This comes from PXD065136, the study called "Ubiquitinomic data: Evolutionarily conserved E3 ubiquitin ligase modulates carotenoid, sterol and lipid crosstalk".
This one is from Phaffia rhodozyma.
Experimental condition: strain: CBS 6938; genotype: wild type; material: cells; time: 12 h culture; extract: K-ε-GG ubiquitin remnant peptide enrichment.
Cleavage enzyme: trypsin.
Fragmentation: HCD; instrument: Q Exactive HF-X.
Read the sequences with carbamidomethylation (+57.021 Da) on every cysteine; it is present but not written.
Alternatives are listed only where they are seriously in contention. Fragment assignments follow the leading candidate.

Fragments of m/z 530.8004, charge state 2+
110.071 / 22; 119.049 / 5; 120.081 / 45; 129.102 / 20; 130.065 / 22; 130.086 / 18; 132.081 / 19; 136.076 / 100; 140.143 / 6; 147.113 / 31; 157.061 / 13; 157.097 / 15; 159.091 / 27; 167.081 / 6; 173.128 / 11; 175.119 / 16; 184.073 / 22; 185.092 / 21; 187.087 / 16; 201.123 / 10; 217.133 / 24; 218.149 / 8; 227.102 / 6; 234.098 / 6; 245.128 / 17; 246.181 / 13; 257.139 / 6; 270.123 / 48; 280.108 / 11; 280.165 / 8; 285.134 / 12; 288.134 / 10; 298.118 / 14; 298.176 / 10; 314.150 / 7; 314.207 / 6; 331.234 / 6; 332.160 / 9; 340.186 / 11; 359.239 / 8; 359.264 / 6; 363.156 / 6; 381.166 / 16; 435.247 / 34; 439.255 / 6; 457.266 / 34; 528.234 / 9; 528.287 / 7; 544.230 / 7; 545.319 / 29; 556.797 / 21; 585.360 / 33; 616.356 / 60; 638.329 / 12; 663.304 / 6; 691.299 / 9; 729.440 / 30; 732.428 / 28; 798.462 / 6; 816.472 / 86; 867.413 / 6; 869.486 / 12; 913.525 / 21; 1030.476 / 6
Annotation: 175.119 y1+ +R; 359.239 y3+ +AL; 545.319 y4+ +W; 616.356 y5+ +A; 729.440 y6+ +I; 816.472 y7+ +S; 913.525 y8+ +P; 457.266 y8++; 245.128 b2+ +FP; 332.160 b3+ +S; 528.287 y4-NH3+; 798.462 y7-H2O+; 314.150 b3-H2O+; 217.133 a2+; 280.165 int PSI-H2O; 298.176 int PSI; 120.081 F immonium; 159.091 W immonium
Candidates:
  FPSIAWALR 99%
Mods: none; Theoretical neutral mass: 1059.5866 Da; Mass error: -0.3 ppm; Explained intensity: 38%; Protein: Predicted regulator of rRNA gene transcription (MYB-binding protein) (A0A0F7SIG4); Protein's organism: Phaffia rhodozyma; Neutral mass: 1059.586 Da